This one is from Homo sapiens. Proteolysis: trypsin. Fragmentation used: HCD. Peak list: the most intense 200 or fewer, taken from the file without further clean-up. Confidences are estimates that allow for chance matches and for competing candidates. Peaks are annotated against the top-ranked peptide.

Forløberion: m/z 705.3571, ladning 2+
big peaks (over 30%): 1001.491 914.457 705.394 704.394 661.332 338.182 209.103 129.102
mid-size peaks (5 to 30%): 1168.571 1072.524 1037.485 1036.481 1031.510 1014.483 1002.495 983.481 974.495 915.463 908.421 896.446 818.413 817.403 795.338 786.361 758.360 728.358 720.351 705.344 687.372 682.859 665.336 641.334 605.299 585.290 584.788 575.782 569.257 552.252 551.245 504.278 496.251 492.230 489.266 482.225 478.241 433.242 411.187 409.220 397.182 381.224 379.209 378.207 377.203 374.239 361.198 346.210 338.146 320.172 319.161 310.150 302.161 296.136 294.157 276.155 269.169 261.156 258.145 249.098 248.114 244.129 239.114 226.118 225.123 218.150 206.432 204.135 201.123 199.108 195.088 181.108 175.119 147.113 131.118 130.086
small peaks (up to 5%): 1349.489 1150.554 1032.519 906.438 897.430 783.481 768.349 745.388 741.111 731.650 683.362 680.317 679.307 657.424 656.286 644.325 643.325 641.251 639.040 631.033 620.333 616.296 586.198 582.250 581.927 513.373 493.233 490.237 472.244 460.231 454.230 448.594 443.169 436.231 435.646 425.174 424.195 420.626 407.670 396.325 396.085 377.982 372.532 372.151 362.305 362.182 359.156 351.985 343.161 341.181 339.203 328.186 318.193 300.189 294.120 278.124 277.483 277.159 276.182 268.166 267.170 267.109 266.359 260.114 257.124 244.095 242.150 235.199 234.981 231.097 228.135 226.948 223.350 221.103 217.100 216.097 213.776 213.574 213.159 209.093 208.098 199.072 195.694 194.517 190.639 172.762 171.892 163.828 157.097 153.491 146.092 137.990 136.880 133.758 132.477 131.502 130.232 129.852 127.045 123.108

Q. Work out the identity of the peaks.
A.
y9: 914.457
b3: 338.182
y1-H2O: 129.102
y10: 1001.491
b4: 409.220
y1: 147.113
b5: 496.251
y11: 1072.524
y8: 817.403
y9 13C: 915.463
y4: 433.242
int(HAS): 296.136
y2: 218.150
b5-H2O: 478.241
y1-NH3: 130.086
b3-H2O: 320.172
y10 13C: 1002.495
y12(2+): 605.299
y7: 720.351
y5: 504.278
int(PPSEAS): 569.257
int(THAS): 397.182
int(THA): 310.150
int(PPSEA): 482.225
y8 13C: 818.413
int(PPSE): 411.187
y3: 346.210
y9-H2O: 896.446
b2: 201.123
a4: 381.224
y10-H2O: 983.481
int(HAS-H2O): 278.124
b9: 906.438
y9-NH3: 897.430
y6-NH3: 616.296

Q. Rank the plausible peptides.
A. VTHASPPSEASQAK
Probability: 0.99

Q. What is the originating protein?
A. Neuron navigator 3 (NAV3, Q8IVL0), residues 203 to 216.

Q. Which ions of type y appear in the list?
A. y1, y2, y3, y4, y5, y7, y8, y9, y10, y11 and y12.

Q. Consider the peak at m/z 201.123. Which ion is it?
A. The ion b2 accounts for m/z 201.123: the first 2 residues (VT), charge 1+.

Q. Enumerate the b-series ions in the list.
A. b2, b3, b4, b5 and b9.